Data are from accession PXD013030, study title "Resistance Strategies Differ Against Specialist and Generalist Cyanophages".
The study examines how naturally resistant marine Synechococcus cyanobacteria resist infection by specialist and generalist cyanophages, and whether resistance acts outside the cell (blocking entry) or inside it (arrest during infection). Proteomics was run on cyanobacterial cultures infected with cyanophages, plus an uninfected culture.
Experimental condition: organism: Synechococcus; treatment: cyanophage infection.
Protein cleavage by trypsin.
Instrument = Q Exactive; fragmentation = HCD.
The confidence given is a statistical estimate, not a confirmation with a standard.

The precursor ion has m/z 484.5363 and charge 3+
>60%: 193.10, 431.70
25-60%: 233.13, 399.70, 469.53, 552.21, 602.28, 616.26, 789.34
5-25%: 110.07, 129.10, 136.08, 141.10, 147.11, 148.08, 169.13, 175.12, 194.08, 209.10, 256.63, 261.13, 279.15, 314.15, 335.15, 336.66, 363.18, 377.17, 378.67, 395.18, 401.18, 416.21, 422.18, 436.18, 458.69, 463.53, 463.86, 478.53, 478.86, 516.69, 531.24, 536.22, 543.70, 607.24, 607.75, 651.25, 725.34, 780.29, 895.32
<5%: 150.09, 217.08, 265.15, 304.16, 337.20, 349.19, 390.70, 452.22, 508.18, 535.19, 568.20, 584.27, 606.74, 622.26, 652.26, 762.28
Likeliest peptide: (cam)-YKAHDEDNSC(cam)R, 65%; else YK(cam)AHDEDNSC(cam)R, 10%
Positional isomers that this scan does not fully resolve.
Explained peaks for the leading candidate:
- 110.07: immonium H
- 136.08: immonium Y
- 175.12: y(1)
- 193.10: a(1)
- 209.10: int(AH)
- 279.15: b(4)²⁺
- 335.15: y(2)
- 336.66: b(5)²⁺
- 337.20: int(KAH)
- 349.19: b(2)
- 401.18: b(6)²⁺
- 422.18: y(3)
- 452.22: int(KAHD)
- 458.69: b(7)²⁺
- 478.53: prec-H2O³⁺
- 478.86: prec-NH3³⁺
- 508.18: y(8)-NH3²⁺
- 516.69: y(8)²⁺
- 536.22: y(4)
- 543.70: y(9)-NH3²⁺
- 552.21: y(9)²⁺
- 607.75: y(10)-NH3²⁺
- 616.26: y(10)²⁺
- 651.25: y(5)
- 762.28: y(6)-H2O
- 780.29: y(6)
- 895.32: y(7)